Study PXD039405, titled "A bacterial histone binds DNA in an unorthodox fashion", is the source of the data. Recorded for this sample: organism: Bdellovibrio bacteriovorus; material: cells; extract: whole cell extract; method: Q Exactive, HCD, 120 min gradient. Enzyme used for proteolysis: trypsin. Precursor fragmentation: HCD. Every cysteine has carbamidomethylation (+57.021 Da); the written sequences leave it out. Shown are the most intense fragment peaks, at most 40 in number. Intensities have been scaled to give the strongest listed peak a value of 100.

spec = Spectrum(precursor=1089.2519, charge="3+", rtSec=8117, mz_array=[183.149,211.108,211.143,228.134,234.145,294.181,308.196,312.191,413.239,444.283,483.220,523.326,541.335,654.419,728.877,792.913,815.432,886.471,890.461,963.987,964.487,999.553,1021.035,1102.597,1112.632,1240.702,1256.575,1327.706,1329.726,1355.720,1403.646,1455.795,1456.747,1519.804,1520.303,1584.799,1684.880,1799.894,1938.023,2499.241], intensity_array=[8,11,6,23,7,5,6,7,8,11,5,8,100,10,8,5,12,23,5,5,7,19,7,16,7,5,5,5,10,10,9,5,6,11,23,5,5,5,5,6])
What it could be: unassigned